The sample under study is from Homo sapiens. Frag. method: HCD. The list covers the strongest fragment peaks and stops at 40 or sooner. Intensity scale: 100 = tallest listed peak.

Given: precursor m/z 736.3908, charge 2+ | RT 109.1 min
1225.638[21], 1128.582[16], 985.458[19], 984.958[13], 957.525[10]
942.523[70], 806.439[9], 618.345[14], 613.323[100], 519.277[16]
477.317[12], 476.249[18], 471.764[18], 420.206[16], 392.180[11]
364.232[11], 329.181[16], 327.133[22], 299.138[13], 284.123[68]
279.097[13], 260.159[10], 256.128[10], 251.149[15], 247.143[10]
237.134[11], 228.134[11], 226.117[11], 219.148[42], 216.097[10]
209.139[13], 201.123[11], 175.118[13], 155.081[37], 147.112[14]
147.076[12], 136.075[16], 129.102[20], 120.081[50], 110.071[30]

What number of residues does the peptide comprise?
The peptide has 14 residues.

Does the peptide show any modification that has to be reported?
Nope.

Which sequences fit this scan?
FVPGEPQVVVGTDK (confident, 99%)

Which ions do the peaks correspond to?
120.081 -> immonium F, 129.102 -> y_1-H2O, 147.112 -> y_1, 155.081 -> internal PG, 219.148 -> a_2, 226.117 -> internal PQ, 228.134 -> internal QV, 247.143 -> b_2, 284.123 -> internal PGE, 420.206 -> y_4, 471.764 -> y_9++, 519.277 -> y_5, 613.323 -> y_12++, 618.345 -> y_6, 942.523 -> y_9, 1128.582 -> y_11, 1225.638 -> y_12

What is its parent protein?
Chromosome-associated kinesin KIF4A (KIF4A, O95239), residues 34 to 47.

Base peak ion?
The m/z 613.323 peak is y_12++, meaning the last 12 residues (PGEPQVVVGTDK), charge 2+.

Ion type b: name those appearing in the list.
b2.

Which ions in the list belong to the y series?
y1, y4, y5, y6, y9, y11 and y12.